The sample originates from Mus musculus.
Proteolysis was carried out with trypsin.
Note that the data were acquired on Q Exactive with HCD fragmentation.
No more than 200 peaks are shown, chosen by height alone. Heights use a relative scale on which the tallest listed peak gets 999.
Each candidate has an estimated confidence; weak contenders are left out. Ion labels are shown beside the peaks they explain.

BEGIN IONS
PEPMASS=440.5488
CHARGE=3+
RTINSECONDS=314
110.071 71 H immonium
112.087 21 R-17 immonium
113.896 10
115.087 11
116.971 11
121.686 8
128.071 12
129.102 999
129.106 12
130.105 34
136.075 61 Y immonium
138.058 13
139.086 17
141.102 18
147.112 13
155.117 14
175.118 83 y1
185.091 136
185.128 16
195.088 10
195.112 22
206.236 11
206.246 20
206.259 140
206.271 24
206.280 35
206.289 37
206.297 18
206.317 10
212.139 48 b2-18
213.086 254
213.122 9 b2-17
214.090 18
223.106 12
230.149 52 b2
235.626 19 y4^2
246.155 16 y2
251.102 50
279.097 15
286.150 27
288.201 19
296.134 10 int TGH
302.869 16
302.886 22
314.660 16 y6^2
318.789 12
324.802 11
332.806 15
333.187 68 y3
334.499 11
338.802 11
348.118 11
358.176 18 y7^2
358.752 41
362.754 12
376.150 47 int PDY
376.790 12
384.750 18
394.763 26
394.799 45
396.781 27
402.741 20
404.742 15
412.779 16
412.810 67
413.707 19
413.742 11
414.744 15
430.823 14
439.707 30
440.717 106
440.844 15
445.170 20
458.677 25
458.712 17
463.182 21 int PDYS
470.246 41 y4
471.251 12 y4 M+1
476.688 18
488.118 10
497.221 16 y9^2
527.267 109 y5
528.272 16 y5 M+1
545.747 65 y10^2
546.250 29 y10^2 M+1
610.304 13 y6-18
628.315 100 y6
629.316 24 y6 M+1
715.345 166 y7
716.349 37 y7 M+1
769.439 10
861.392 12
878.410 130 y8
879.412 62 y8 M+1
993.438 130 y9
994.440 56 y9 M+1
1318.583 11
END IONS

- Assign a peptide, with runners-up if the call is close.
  {"TKPDYSTGHSAR": "confident, 98%"}

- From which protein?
  Ryanodine receptor 2 (Ryr2, E9Q401), residues 1393 to 1404.

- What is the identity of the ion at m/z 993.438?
  You are looking at y9 at m/z 993.438, which corresponds to the last 9 residues (DYSTGHSAR), charge 1+.

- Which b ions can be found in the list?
  b2.